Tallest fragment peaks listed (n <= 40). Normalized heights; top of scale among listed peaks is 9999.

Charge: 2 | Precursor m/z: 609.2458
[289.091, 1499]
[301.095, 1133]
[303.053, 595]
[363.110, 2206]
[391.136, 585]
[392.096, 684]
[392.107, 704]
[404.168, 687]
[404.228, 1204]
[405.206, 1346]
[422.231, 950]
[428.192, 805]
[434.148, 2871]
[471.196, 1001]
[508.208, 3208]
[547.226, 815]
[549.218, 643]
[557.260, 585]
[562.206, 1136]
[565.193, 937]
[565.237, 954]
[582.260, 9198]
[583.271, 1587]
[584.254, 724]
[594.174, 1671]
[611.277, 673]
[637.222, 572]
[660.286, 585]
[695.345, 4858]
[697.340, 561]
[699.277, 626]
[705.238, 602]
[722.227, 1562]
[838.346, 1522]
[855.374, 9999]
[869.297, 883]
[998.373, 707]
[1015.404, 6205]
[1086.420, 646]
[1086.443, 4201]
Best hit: MAC[Carbamidomethyl]C[Carbamidomethyl]LC[Carbamidomethyl]QFK (confidence 99%)
Formula: C49H80N14O14S4; Calculated mass: 1216.4861 Da; Error: -7.5 ppm; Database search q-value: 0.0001
Peak assignments:
- int. C[Carbamidomethyl]Q, 289.091
- b3+, 363.110
- y3-NH3+, 405.206
- y3+, 422.231
- y6++, 428.192
- int. C[Carbamidomethyl]C[Carbamidomethyl]L, 434.148
- y7++, 508.208
- int. C[Carbamidomethyl]LC[Carbamidomethyl]Q, 562.206
- y4-NH3+, 565.237
- y4+, 582.260
- int. C[Carbamidomethyl]C[Carbamidomethyl]LC[Carbamidomethyl], 594.174
- y5+, 695.345
- y6-NH3+, 838.346
- y6+, 855.374
- y7-NH3+, 998.373
- y7+, 1015.404
- y8+, 1086.443

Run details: Conditions of this sample: organism: Macaca fascicularis; material: sperm. Proteolysis was carried out with trypsin. The mass spectrometer was timsTOF Pro.